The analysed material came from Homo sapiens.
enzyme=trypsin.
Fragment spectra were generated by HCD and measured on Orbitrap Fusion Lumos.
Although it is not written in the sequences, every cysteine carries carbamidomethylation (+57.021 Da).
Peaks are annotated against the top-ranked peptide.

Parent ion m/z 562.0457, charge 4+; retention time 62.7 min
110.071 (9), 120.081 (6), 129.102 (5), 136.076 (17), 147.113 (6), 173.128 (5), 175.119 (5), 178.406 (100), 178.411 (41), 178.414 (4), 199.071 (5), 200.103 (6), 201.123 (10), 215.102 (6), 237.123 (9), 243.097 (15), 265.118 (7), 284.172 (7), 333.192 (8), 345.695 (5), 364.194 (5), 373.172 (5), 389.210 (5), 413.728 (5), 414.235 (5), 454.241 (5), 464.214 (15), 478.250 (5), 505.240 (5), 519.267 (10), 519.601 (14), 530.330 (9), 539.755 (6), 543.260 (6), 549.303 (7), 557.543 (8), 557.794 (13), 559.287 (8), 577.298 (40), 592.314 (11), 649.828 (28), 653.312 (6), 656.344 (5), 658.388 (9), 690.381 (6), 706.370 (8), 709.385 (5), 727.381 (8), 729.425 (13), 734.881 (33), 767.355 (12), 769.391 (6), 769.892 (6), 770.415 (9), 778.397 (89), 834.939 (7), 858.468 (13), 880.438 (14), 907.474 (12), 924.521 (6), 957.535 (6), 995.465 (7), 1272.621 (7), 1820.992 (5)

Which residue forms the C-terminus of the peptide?
Residue: lysine (K).

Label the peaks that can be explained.
110.071 is H immonium | 129.102 is y1-H2O | 136.076 is Y immonium | 147.113 is y1 | 173.128 is int(LS-CO) | 200.103 is int(AQ) | 201.123 is int(LS) | 237.123 is a2 | 265.118 is b2 | 284.172 is y2 | 333.192 is y6-H2O(2+) | 373.172 is int(SGLD) | 414.235 is int(TAQL) | 454.241 is y8(2+) | 464.214 is b4 | 519.267 is y14(3+) | 519.601 is y14(3+) iso1 | 549.303 is a5 | 557.543 is precursor-H2O(4+) | 557.794 is precursor-NH3(4+) | 559.287 is b5-H2O | 577.298 is b5 | 592.314 is y10(2+) | 649.828 is y11(2+) | 690.381 is b6 | 706.370 is y12(2+) | 734.881 is y13(2+) | 769.391 is y14-H2O(2+) | 769.892 is y14-H2O(2+) iso1 | 770.415 is y7 | 778.397 is y14(2+) | 834.939 is y15(2+) | 907.474 is y8

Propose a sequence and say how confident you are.
YTAQLLSGLDYLHSNSVVHK, 0.99

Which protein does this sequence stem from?
eIF-2-alpha kinase GCN2 (EIF2AK4, Q9P2K8), residues 405 to 424.

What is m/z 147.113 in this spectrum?
The peak at m/z 147.113 is assigned to y1, which represents the last residue (K), charge 1+.

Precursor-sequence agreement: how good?
By calculation the m/z is 562.0457, which means an error of -0.1 ppm.

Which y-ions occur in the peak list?
y1, y2, y7, y8, y10, y11, y12, y13, y14 and y15.